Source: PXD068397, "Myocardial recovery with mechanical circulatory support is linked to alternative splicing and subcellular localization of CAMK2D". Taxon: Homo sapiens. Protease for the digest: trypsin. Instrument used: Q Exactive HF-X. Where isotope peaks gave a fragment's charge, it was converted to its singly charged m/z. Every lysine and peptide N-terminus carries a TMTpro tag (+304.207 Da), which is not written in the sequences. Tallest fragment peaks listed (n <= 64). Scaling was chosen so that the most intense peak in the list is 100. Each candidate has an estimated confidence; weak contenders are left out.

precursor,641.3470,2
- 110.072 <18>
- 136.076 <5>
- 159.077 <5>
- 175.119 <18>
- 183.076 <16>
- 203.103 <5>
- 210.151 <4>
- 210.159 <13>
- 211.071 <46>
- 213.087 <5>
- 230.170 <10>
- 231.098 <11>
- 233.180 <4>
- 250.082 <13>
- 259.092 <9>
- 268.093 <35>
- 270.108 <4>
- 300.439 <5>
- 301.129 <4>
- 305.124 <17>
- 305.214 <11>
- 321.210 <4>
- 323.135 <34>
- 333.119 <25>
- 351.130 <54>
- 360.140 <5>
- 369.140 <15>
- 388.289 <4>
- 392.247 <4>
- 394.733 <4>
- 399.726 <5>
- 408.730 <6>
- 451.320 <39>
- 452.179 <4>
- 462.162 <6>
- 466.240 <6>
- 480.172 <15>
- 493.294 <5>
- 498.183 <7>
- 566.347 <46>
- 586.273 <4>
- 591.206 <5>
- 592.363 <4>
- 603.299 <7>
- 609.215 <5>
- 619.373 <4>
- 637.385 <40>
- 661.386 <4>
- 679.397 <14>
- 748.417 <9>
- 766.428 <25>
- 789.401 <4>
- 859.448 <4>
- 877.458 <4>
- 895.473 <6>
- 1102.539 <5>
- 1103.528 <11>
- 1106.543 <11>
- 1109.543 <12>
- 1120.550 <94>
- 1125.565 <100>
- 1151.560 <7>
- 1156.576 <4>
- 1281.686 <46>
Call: STVSHYQR
Certainty: fairly high
Chemical formula: C49[13C]7H89N15[15N]2O17
Calculated monoisotopic mass: 1280.6798 Da
Error: -0.3 ppm
Matched intensity: 17%
Bond coverage: 6 of 7
Protein match: Myomesin-1 (MYOM1, P52179)
Residues: 24-31
Organism: Homo sapiens
Neutral mass: 1280.679 Da
Residues the ladder does not order: Y6-Q7
Identified fragments: immonium H = 110.072; immonium Y = 136.076; y1 = 175.119; tag ion = 305.214; b1 = 392.247; b5-H2O^2 = 399.726; b5^2 = 408.730; y3 = 466.240; b2 = 493.294; y4-NH3 = 586.273; b3 = 592.363; y4 = 603.299; b4-H2O = 661.386; b4 = 679.397; y6 = 789.401; precursor = 1281.686